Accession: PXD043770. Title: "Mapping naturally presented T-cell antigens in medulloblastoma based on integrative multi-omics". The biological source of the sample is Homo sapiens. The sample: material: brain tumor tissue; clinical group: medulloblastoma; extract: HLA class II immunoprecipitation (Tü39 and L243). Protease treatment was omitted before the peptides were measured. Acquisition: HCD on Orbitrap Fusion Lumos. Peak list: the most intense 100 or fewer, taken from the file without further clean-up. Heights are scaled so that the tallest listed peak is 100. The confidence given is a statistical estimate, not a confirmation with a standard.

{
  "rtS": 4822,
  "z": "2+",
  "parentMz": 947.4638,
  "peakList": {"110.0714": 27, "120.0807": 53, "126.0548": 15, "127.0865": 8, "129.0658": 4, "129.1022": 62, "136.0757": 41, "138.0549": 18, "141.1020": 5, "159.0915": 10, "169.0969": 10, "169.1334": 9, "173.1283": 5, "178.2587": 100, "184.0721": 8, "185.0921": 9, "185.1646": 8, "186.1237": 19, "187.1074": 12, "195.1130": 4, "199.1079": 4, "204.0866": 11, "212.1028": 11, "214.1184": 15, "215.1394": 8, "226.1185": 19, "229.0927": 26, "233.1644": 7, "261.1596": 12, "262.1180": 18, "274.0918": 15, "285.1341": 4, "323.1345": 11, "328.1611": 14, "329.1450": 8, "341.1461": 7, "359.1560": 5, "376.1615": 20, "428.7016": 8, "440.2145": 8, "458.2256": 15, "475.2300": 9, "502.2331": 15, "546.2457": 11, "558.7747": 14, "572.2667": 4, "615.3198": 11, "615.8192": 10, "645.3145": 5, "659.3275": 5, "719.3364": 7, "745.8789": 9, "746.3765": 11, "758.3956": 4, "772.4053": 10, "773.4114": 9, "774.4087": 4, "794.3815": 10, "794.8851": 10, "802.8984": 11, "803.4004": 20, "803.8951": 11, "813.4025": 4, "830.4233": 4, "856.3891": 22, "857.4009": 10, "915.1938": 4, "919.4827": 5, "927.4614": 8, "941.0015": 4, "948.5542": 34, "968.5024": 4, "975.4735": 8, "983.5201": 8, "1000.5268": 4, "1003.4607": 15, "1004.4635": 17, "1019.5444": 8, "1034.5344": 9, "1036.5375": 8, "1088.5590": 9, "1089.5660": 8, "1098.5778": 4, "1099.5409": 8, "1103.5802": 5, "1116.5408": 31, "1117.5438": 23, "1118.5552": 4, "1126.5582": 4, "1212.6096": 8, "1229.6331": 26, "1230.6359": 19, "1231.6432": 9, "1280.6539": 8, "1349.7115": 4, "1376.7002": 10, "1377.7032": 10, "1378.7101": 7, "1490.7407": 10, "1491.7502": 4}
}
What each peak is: b3 +DDK (359.1560) | b4 +V (458.2256) | b5 +N (572.2667) | b6 +F (719.3364) | b7 +H (856.3891) | b8 +F (1003.4607) | b8++ (502.2331) | b9 +I (1116.5408) | b9++ (558.7747) | b10 +L (1229.6331) | b10++ (615.3198) | b11 +F (1376.7002) | b12 +N (1490.7407) | b12++ (745.8789) | b13++ +N (802.8984) | b3-H2O (341.1461) | b4-H2O (440.2145) | b10-NH3 (1212.6096) | b13-NH3++ (794.3815) | a8 (975.4735) | a9 (1088.5590) | internal NNV (328.1611) | internal NVD (329.1450) | internal FNN (376.1615) | internal FNNV (475.2300) | internal NFHF (546.2457) | imm. H (110.0714) | imm. F (120.0807) | b10++ isotope (615.8192) | b12++ isotope (746.3765) | b13-NH3++ isotope (794.8851) | b13++ isotope (803.4004) | b13++ 2nd isotope (803.8951) | b8 isotope (1004.4635) | a9 isotope (1089.5660) | b9 isotope (1117.5438) | b9 2nd isotope (1118.5552) | b10 isotope (1230.6359) | b10 2nd isotope (1231.6432) | b11 isotope (1377.7032) | b11 2nd isotope (1378.7101) | b12 isotope (1491.7502)
Match: DDKVNFHFILFNNVDG
Assignment confidence: 99%
Alternatives: none
Mods: none; Bond coverage: 11 of 15; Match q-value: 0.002; Organism: Homo sapiens; Neutral mass: 1892.913 Da; Residues the ladder does not order: D1-K3, V14-G16